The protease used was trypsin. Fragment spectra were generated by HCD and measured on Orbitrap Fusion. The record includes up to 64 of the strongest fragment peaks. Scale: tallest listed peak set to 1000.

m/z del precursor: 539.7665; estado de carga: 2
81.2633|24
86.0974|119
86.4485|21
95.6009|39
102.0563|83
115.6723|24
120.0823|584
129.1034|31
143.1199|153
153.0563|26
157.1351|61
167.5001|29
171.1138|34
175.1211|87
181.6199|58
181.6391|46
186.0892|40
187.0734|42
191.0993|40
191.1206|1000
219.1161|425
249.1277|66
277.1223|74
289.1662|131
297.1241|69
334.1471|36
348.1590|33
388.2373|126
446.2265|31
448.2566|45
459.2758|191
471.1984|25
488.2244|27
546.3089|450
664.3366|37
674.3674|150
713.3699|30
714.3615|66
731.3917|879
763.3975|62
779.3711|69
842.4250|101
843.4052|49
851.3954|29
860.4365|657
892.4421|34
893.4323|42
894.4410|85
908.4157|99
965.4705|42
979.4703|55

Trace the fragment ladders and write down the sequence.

With m/z 539.7665 and charge 2+, the precursor has a neutral mass of 1077.518 Da.

y series | from C-terminus | start H2O + H+ (19.018):
y1 175.1211: +156.1033 = R
y2 289.1662: +114.0451 = N
y3 388.2373: +99.0711 = V
y4 459.2758: +71.0385 = A
y5 546.3089: +87.0331 = S
y6 674.3674: +128.0585 = Q
y7 731.3917: +57.0243 = G
y8 860.4365: +129.0448 = E
The last y ion falls 218.09 short of MH+, which corresponds to a gap that fits A + F, or A + M(+15.99), or M + S (order open)

Starting from a proton (1.007), the b series reads from the N-terminus:
b2 219.1161: +218.1088 = a gap that fits A + F (order open)
b3 348.1590: +129.0429 = E

Putting the steps together: [gap 218.1088]EGQSAVNR. This is not a full sequence.

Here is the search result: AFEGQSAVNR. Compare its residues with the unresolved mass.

Gap 218.1088 -> AF (218.106)
Total: 1077.520 Da calculated, 1077.518 Da from the precursor.

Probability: 99%
Identified fragments: {"175.12": "y1", "289.17": "y2", "388.24": "y3", "459.28": "y4", "546.31": "y5", "674.37": "y6", "731.39": "y7", "860.44": "y8", "219.12": "b2", "348.16": "b3", "714.36": "y7-NH3", "842.43": "y8-H2O", "843.41": "y8-NH3", "191.12": "a2", "143.12": "int(AV-CO)", "171.11": "int(AV)", "186.09": "int(GQ)", "187.07": "int(EG)", "249.13": "int(FE-CO)", "277.12": "int(FE)", "334.15": "int(FEG)", "102.06": "immonium E", "120.08": "immonium F"}